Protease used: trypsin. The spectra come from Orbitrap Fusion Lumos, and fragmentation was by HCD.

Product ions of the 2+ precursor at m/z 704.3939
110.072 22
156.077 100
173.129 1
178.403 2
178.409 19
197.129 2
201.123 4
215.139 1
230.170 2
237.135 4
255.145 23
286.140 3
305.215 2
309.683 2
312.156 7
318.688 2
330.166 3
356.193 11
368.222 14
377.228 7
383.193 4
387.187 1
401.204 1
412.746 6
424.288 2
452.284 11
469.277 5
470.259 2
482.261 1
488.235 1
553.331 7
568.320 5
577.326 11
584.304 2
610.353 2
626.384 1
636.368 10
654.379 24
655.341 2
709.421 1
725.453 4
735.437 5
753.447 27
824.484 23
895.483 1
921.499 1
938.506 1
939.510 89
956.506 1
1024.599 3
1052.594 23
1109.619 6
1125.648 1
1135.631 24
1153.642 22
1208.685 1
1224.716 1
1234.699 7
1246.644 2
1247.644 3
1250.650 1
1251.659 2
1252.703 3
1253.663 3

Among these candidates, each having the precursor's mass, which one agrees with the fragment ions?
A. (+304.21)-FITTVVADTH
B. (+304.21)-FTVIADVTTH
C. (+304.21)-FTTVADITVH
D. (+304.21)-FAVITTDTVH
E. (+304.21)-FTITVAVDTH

(+304.21)-FTTVADITVH, listed as C. Count of matched b and y ions: 4 for A, 5 for B, 16 for C, 8 for D and 5 for E.

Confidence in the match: 99%
Peaks accounted for:
156.077 y1
939.510 b6
753.447 b4
1135.631 b8-18
654.379 b3
1052.594 b7
824.484 b5
255.145 y2
1153.642 b8
110.072 imm H
452.284 b1
356.193 y3
636.368 b3-18
553.331 b2
1234.699 b9-18
312.156 int. DIT-18
735.437 b4-18
469.277 y4
201.123 int. TV
237.135 y2-18
725.453 a4
286.140 int. VAD
1024.599 a7
1252.703 b9
330.166 int. DIT
424.288 a1
655.341 y6
197.129 int. IT-18
305.215 whole tag
584.304 y5
1224.716 a9
1125.648 a8
387.187 int. TVAD
173.129 int. TV-28
956.506 y9
626.384 a3
215.139 int. IT
401.204 int. ADIT
921.499 b6-18